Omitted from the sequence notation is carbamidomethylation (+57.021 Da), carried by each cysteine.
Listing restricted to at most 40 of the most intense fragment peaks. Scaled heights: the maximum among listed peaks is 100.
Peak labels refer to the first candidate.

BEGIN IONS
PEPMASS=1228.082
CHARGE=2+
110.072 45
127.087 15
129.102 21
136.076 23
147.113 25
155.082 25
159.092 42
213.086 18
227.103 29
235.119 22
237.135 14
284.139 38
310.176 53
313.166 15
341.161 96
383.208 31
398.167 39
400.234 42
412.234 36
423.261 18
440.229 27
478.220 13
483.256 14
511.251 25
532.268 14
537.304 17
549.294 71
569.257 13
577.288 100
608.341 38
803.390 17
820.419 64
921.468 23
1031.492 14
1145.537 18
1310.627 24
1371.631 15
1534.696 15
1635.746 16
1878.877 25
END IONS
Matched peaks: 147.113 = y1 | 310.176 = y2 | 423.261 = y3 | 537.304 = y4 | 608.341 = y5 | 820.419 = y7 | 921.468 = y8 | 1310.627 = y11 | 1878.877 = y16 | 155.082 = b2 | 341.161 = b3 | 440.229 = b4 | 577.288 = b5 | 803.390 = b7 | 1031.492 = b9 | 1145.537 = b10 | 1371.631 = b12 | 1534.696 = b13 | 1635.746 = b14 | 129.102 = y1-H2O | 127.087 = a2 | 313.166 = a3 | 412.234 = a4 | 549.294 = a5 | 213.086 = internal PD | 227.103 = internal PE | 235.119 = internal HP | 237.135 = internal VH | 284.139 = internal PW | 383.208 = internal PWV | 398.167 = internal PDAN | 511.251 = internal PDANL | 569.257 = internal PEIDN | 110.072 = imm H | 136.076 = imm Y | 159.092 = imm W
Interpretation: GPWVHPEIDNPEYTPDANLYK
Confidence: firm, 99%
Other candidates: none
Modifications: none; Formula: C113H159N27O35; Calculated monoisotopic mass: 2454.1492 Da; Protein: Calreticulin (LOC118281274, A0A2H1WNA6); Species: Spodoptera frugiperda; Measured neutral mass: 2454.149 Da; Residues whose order the peaks leave open: G1-P2, P6-E7, I8-D9, P11-E12, P15-D16

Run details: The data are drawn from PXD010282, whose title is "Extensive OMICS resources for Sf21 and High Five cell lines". The study's record names Spodoptera frugiperda and Trichoplusia ni. The sample: strain: Sf21; material: cells; extract: tryptic peptides, high pH reversed-phase prefractionated; method: MaxQuant Andromeda peak list, HCD FTMS. Digested with trypsin. Charge deconvolution was applied to those fragments whose charge was readable.